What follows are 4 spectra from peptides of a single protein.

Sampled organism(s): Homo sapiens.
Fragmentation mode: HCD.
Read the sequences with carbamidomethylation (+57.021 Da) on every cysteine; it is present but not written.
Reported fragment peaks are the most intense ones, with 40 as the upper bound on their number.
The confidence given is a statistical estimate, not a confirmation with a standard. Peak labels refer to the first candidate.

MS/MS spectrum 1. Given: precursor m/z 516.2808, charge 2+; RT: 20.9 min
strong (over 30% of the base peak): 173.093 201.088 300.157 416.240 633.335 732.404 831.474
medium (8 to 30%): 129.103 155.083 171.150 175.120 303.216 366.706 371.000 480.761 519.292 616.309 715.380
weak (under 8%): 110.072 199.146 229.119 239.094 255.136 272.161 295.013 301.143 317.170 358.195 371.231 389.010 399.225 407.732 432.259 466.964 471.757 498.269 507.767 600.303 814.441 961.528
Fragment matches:
171.150	int VV-CO
173.093	a2+
175.120	y1+
199.146	int VV
201.088	b2+
229.119	int EV
272.161	a3+
300.157	b3+
303.216	y2+
317.170	y5++
358.195	y6-NH3++
366.706	y6++
371.231	a4+
399.225	b4+
416.240	y7++
432.259	y3+
471.757	y8-H2O++
480.761	y8++
507.767	precursor-NH3++
519.292	y4+
600.303	b6+
616.309	y5-NH3+
633.335	y5+
715.380	y6-NH3+
732.404	y6+
814.441	y7-NH3+
831.474	y7+
Proposed peptide: AEVVNSEKR (0.99)

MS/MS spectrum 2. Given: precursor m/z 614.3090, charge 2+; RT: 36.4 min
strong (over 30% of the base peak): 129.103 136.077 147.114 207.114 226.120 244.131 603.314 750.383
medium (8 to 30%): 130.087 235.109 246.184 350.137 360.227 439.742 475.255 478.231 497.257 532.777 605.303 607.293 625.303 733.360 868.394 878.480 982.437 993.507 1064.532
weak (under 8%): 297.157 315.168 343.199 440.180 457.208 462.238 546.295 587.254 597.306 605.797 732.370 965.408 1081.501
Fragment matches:
129.103	y1-H2O+
130.087	y1-NH3+
136.077	immonium Y
147.114	y1+
207.114	a2+
235.109	b2+
244.131	int DK
246.184	y2+
315.168	int ADK
343.199	y3-NH3+
350.137	b3+
360.227	y3+
439.742	y8++
462.238	int ADKF
475.255	y4+
478.231	b4+
497.257	y9++
532.777	y10++
546.295	y5+
597.306	a5+
603.314	y6+
605.303	precursor-H2O++
605.797	precursor-NH3++
607.293	b5-H2O+
625.303	b5+
732.370	y7-H2O+
733.360	y7-NH3+
750.383	y7+
868.394	b8+
878.480	y8+
965.408	b9-NH3+
982.437	b9+
993.507	y9+
1081.501	b10+
Proposed peptide: YADKFGADNVK (0.99)

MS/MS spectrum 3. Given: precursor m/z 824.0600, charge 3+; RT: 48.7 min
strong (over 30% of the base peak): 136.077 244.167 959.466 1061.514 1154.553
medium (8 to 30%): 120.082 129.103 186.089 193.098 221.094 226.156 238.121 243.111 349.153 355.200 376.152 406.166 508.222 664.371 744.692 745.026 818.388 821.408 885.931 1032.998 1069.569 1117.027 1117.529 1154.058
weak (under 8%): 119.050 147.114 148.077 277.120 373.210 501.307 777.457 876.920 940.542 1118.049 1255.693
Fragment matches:
120.082	immonium F
129.103	y1-H2O+
136.077	immonium Y
147.114	y1+
186.089	int GQ
193.098	a2+
221.094	b2+
226.156	y2-H2O+
243.111	int GQG
244.167	y2+
277.120	int FE
349.153	b3+
355.200	y3-H2O+
373.210	y3+
406.166	int FEE
501.307	y4+
664.371	y5+
777.457	y6+
818.388	precursor-NH3+++
821.408	y13++
876.920	y14-H2O++
885.931	y14++
959.466	y15++
1032.998	y16++
1061.514	y17++
1069.569	y8+
1117.027	y18-NH3++
1117.529	y18-NH3++ isotope
1154.058	y19++
1154.553	y19++ isotope
Proposed peptide: YGQGFFEEEEGKEYIYKEPK (0.99)

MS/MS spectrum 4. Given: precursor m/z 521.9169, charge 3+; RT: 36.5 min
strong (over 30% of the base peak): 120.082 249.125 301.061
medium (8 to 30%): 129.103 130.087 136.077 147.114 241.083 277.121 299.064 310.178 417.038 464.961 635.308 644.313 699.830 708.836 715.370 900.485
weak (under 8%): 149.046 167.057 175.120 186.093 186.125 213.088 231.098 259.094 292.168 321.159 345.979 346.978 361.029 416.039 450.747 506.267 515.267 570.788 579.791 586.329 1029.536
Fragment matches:
120.082	immonium F
129.103	y1-H2O+
130.087	y1-NH3+
136.077	immonium Y
147.114	y1+
186.125	int GK
231.098	int EE-CO
241.083	int EE-H2O
249.125	a2+
259.094	int EE
277.121	b2+
292.168	y2-H2O+
310.178	y2+
450.747	y7++
506.267	y8-H2O++
515.267	y8++
570.788	y9-H2O++
579.791	y9++
586.329	y4+
635.308	y10-H2O++
644.313	y10++
699.830	y11-H2O++
708.836	y11++
715.370	y5+
900.485	y7+
1029.536	y8+
Proposed peptide: FEEEEGKEYIYK (0.99)

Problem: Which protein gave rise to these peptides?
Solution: Dedicator of cytokinesis protein 10 (DOCK10, Q96BY6).